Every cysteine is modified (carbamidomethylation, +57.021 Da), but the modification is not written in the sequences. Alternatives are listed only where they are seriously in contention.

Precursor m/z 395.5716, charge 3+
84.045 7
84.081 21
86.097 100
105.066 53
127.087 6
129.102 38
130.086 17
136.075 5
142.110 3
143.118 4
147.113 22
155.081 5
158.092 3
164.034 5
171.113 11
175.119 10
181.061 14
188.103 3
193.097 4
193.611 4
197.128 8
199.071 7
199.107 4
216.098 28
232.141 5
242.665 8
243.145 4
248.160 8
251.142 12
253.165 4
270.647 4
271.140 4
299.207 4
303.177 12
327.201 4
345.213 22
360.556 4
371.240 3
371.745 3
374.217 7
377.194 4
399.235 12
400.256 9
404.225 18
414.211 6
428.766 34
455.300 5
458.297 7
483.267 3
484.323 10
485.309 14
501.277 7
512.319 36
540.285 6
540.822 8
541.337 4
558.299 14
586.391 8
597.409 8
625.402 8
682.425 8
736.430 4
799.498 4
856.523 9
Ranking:
#1 SQLGGGVKLPTK | 0.99
PTMs: none
Elemental formula: C52H93N15O16
Theoretical neutral mass: 1183.6925 Da
Source protein: Carbamoyl phosphate synthase large chain (carB, Q9A4D6)
Protein positions: 957-968
Neutral mass: 1183.693 Da
Order taken from the database: S1-Q2, G6-V7
Fragment ions:
ion	m/z
Q-NH3 immonium	84.045
K-NH3 immonium	84.081
L/I immonium	86.097
y1-H2O	129.102
y1-NH3	130.086
internal LG-CO	143.118
y1	147.113
internal LG	171.113
a2	188.103
b2-NH3	199.071
internal PT	199.107
b2	216.098
y2	248.160
internal GGGV	271.140
y3-H2O	327.201
y3	345.213
y7²⁺	371.745
y8²⁺	400.256
y9²⁺	428.766
y4	458.297
y10²⁺	485.309
y11-NH3²⁺	540.822
y5	586.391
y8	799.498
y9	856.523

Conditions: The sample derives from Caulobacter vibrioides. Experimental condition: strain: NA1000 derivative; material: cells; extract: anti-FLAG co-immunoprecipitation after formaldehyde crosslinking. Peptides were produced with trypsin as the protease. Instrument: Q Exactive Plus, HCD.